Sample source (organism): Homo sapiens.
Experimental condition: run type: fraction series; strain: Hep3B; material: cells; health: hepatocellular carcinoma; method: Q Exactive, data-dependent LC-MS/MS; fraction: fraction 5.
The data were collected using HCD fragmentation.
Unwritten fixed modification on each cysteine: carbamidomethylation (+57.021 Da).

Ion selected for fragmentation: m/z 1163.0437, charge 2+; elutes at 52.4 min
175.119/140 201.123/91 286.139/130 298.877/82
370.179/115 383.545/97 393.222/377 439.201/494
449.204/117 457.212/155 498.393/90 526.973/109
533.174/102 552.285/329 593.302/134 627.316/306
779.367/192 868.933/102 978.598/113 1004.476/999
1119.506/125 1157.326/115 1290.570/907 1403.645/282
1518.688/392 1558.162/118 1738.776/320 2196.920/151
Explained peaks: 175.119 [y1] | 201.123 [int. IS] | 286.139 [int. DIG] | 393.222 [y3] | 449.204 [int. LGYD] | 593.302 [y5] | 779.367 [y7] | 1004.476 [y9] | 1119.506 [y10] | 1290.570 [y12] | 1403.645 [y13] | 1518.688 [y14] | 1738.776 [y16]
Ranked matches: {"CLISLGYDIGNDPQGEAEFAR": 0.99}
Mass error: -0.6 ppm
Bond coverage: 10 of 20
Protein match: Alpha-actinin-1 (ACTN1, P12814)
Position in protein: 774-794
Organism: Homo sapiens
Precursor neutral mass: 2324.073 Da